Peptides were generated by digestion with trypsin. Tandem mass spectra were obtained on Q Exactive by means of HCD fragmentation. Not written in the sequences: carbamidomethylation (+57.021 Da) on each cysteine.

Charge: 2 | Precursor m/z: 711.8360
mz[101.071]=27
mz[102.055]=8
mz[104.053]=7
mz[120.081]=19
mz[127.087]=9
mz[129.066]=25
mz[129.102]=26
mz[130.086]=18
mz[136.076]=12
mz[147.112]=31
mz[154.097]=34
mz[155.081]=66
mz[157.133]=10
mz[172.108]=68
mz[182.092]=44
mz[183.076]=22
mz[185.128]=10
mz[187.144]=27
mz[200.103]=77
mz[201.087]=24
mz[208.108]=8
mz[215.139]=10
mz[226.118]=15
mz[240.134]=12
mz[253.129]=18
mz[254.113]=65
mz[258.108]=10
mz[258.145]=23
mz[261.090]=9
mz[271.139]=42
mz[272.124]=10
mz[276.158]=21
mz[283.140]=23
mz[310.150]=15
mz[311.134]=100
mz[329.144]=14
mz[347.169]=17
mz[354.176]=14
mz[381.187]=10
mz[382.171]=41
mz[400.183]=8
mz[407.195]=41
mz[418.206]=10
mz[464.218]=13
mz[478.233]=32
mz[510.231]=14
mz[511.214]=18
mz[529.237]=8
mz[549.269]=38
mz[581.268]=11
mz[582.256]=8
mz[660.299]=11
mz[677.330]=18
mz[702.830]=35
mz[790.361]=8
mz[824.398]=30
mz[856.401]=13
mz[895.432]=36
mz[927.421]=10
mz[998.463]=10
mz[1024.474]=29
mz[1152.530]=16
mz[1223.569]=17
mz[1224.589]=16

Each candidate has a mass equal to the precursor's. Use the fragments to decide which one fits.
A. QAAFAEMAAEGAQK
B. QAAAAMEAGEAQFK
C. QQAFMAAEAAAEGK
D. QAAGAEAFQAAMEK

Choose D, QAAGAEAFQAAMEK. b and y ion matches: 6 for A, 5 for B, 1 for C and 13 for D.

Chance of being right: 99%
Matched peaks:
m/z 101.07: a(1)
m/z 102.06: imm E
m/z 104.05: imm M
m/z 120.08: imm F
m/z 129.07: internal AG
m/z 129.10: y(1)-H2O
m/z 130.09: y(1)-NH3
m/z 147.11: y(1)
m/z 172.11: a(2)
m/z 182.09: b(2)-H2O
m/z 183.08: b(2)-NH3
m/z 200.10: b(2)
m/z 201.09: internal AE
m/z 253.13: b(3)-H2O
m/z 254.11: b(3)-NH3
m/z 258.11: internal GAE
m/z 258.15: y(2)-H2O
m/z 261.09: internal ME
m/z 271.14: b(3)
m/z 272.12: internal AEA
m/z 276.16: y(2)
m/z 310.15: b(4)-H2O
m/z 311.13: b(4)-NH3
m/z 329.14: internal AGAE
m/z 347.17: internal AFQ
m/z 381.19: b(5)-H2O
m/z 382.17: b(5)-NH3
m/z 407.20: y(3)
m/z 418.21: internal AFQA
m/z 478.23: y(4)
m/z 510.23: b(6)-H2O
m/z 511.21: b(6)-NH3
m/z 549.27: y(5)
m/z 581.27: b(7)-H2O
m/z 582.26: b(7)-NH3
m/z 660.30: y(6)-NH3
m/z 677.33: y(6)
m/z 702.83: precursor-H2O++
m/z 824.40: y(7)
m/z 856.40: b(9)-H2O
m/z 895.43: y(8)
m/z 998.46: b(11)-H2O
m/z 1024.47: y(9)
m/z 1152.53: y(11)
m/z 1223.57: y(12)